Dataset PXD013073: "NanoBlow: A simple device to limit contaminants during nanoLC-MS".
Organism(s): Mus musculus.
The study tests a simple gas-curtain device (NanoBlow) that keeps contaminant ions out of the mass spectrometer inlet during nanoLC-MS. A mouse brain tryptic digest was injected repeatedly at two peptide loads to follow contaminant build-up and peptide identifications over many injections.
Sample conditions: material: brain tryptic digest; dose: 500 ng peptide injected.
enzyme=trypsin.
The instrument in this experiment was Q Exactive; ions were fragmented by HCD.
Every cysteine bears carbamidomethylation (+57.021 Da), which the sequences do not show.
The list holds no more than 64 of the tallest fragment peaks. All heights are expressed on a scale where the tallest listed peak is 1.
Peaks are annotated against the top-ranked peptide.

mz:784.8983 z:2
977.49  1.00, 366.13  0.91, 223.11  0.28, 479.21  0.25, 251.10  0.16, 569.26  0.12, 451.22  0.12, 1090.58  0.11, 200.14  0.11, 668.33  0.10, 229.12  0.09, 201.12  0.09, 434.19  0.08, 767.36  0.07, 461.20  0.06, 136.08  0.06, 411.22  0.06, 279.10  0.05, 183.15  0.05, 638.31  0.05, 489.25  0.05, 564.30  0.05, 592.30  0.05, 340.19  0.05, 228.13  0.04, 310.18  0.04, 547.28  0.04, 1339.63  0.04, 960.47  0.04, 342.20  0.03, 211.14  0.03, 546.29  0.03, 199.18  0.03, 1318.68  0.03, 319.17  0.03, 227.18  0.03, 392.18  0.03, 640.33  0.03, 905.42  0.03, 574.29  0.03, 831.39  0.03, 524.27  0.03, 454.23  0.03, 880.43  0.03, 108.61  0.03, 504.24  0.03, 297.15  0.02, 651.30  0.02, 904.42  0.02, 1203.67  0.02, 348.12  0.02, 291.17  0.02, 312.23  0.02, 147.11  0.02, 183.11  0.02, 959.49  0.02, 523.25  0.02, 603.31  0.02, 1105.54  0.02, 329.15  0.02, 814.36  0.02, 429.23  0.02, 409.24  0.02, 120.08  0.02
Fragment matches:
136.08	Imm-Y
147.11	y1+
183.15	internal LP-CO
199.18	internal LL-CO
201.12	internal DL-CO
211.14	internal LP
223.11	a2+
227.18	internal LL
229.12	internal DL
251.10	b2+
279.10	internal YD
310.18	y2+
329.15	internal NDV
340.19	internal PIE
342.20	internal DLL
348.12	b3-H2O+
366.13	b3+
392.18	internal YDL
409.24	y3+
451.22	a4+
454.23	internal PIEN
461.20	b4-H2O+
479.21	b4+
489.25	y8++
524.27	y4+
564.30	a5+
569.26	internal PIEND
574.29	b5-H2O+
592.30	b5+
638.31	y5+
668.33	internal PIENDV
767.36	y6+
880.43	y7+
959.49	y8-H2O+
960.47	y8-NH3+
977.49	y8+
1090.58	y9+
1203.67	y10+
Assignment: SYDLLPIENDVYK, probability 99%
PTMs: none
Calculated mass: 1567.7770 Da
Precursor mass error: +3.2 ppm
Share of listed intensity explained: 83%
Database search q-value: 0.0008
Species: Mus musculus
Precursor neutral mass: 1567.782 Da
Termini: one end was not made by the enzyme